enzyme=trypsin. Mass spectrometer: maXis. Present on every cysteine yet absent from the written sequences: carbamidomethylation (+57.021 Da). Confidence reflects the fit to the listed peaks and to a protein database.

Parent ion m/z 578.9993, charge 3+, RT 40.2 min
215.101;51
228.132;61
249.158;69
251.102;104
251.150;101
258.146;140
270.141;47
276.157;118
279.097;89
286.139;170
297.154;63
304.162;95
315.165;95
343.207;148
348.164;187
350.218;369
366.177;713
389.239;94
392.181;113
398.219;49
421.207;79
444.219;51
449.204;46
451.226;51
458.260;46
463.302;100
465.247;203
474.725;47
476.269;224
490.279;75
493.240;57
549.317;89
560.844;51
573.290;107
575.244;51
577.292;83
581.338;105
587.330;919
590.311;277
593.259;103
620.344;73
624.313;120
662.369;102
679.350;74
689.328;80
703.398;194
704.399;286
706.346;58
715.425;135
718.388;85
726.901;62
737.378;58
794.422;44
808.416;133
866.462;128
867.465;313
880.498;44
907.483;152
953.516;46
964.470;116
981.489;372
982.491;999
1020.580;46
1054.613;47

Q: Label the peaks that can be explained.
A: 587.330 [y5+], 907.483 [b8+], 343.207 [y3+], 715.425 [y6+], 808.416 [b7+], 662.369 [y11++], 549.317 [b5+], 490.279 [y4+], 1020.580 [b9+]

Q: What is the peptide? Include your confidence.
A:
- GLLQHMQVLKPFPAR (99%)

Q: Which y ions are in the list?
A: y3, y4, y5, y6 and y11.

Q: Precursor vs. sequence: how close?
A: The error is -0.1 ppm relative to the theoretical m/z of 578.9994.

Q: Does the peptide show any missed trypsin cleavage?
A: There are none.

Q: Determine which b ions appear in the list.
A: b5, b7, b8 and b9.